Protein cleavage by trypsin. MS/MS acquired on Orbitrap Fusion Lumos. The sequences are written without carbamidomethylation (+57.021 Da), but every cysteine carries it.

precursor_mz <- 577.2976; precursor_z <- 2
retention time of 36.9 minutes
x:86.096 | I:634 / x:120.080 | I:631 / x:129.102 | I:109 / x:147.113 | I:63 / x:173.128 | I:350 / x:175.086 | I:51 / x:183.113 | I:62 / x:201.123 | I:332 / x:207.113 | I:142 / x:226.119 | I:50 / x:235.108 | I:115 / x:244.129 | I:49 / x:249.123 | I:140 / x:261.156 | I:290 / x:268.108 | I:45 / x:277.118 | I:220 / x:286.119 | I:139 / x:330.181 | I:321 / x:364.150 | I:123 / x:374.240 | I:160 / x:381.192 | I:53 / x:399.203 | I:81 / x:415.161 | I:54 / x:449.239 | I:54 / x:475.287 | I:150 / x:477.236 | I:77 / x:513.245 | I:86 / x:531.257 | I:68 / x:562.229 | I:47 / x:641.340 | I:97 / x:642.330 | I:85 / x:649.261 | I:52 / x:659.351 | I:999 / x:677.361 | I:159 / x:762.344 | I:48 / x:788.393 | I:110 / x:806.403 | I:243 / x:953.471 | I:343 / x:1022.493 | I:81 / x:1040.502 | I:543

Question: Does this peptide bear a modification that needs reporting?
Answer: Yes. Mods: oxidation on W5.

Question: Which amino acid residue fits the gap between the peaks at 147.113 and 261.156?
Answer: The interval measures 114.043 and matches asparagine (N), residue mass 114.043.

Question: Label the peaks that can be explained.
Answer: {"y(1) +K": 147.113, "y(2) +N": 261.156, "y(3) +I": 374.240, "y(4) +T": 475.287, "y(5) +W[Oxidation]": 677.361, "y(6) +E": 806.403, "y(7) +F": 953.471, "y(8) +S": 1040.502, "b(2) +IS": 201.123, "b(4) +FE": 477.236, "y(1)-H2O": 129.102, "y(2)-NH3": 244.129, "y(5)-H2O": 659.351, "y(6)-H2O": 788.393, "y(8)-H2O": 1022.493, "b(2)-H2O": 183.113, "b(3)-H2O": 330.181, "b(6)-H2O": 762.344, "a(2)": 173.128, "a(4)": 449.239, "int. SF-CO": 207.113, "int. SF": 235.108, "int. FE-CO": 249.123, "int. FE": 277.118, "int. SFE": 364.150, "int. W[Oxidation]TIN": 531.257, "Imm-L/I": 86.096, "Imm-F": 120.080}

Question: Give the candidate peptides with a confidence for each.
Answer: ISFEW[Oxidation]TINK
Confidence: fairly high